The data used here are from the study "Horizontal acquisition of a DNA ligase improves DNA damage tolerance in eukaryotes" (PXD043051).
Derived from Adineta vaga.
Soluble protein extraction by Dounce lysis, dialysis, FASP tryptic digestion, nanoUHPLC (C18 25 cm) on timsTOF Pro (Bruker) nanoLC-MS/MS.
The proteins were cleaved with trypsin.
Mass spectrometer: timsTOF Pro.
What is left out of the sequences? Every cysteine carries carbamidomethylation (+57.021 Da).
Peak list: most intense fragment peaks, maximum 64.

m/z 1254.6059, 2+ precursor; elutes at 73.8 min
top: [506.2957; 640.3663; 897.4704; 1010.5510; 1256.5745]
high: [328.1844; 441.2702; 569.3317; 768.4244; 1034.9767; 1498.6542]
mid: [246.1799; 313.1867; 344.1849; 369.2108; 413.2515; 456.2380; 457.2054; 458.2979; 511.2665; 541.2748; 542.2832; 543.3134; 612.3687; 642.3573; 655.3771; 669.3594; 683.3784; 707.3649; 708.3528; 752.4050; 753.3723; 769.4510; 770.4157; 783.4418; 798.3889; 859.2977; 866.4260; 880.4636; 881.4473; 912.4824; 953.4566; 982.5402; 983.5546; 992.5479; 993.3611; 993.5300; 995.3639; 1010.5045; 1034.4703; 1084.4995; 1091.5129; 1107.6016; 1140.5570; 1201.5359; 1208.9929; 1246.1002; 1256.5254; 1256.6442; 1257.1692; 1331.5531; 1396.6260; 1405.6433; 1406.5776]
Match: VEVIQAQELPAMDMSGTSDPYVK (confidence 0.99)
Share of listed intensity explained: 62%
Cleavages seen: 15 of 22
Neutral mass: 2507.197 Da
What each peak is:
y2: 246.1799
y4: 506.2957
y6: 708.3528
y8: 866.4260
y9: 953.4566
y10: 1084.4995
y14: 1498.6542
y19(2+): 1034.4703
y21(2+): 1140.5570
b3: 328.1844
b4: 441.2702
b5: 569.3317
b6: 640.3663
b7: 768.4244
b8: 897.4704
b9: 1010.5510
b10: 1107.6016
b9-H2O: 992.5479
b9-NH3: 993.5300
a6: 612.3687
parent-NH3(2+): 1246.1002
internal IQA: 313.1867
internal QAQE: 457.2054